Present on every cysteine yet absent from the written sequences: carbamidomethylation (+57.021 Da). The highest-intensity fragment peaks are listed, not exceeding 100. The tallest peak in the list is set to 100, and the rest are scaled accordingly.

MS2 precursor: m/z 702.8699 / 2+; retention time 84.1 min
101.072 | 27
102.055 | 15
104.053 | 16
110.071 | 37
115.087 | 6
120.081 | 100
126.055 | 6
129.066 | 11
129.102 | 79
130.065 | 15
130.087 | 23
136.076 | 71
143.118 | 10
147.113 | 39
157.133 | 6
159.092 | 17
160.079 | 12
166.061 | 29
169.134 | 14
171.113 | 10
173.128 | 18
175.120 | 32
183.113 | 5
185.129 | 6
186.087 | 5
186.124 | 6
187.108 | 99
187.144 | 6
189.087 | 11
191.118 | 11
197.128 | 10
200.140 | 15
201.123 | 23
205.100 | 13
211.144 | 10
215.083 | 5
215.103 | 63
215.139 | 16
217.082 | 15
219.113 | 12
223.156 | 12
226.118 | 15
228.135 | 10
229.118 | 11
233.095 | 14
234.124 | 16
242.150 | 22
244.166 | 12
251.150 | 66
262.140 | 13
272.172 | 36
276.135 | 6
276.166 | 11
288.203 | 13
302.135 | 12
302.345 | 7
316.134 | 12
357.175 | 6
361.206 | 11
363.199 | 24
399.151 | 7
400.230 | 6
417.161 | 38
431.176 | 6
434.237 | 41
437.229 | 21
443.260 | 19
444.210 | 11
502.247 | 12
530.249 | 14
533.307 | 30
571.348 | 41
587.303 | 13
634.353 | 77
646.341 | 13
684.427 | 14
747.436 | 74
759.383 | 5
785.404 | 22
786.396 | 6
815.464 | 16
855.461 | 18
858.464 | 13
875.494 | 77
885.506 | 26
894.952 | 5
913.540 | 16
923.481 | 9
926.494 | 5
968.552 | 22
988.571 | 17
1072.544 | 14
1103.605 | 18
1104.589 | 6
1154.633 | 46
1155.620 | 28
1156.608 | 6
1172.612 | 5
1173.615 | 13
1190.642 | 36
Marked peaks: 175.120: y1 +R, 276.166: y2 +T, 363.199: y3 +S, 434.237: y4 +A, 533.307: y5 +V, 634.353: y6 +T, 747.436: y7 +L, 875.494: y8 +Q, 988.571: y9 +L, 1103.605: y10 +D, 1190.642: y11 +S, 215.103: b2 +DV, 302.135: b3 +S, 417.161: b4 +D, 530.249: b5 +L, 858.464: y8-NH3, 1173.615: y11-NH3, 587.303: y11-NH3^2, 399.151: b4-H2O, 187.108: a2, 357.175: int. DLQ, 444.210: int. SDLQ, 101.072: imm. Q
Peptide: DVSDLQLTVASTR (firm, 99%)
Modified residues: none | Formula: C58H101N17O23 | Monoisotopic mass: 1403.7256 Da | Cleavages seen: 11 of 12

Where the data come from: The peptides come from proteins digested with trypsin.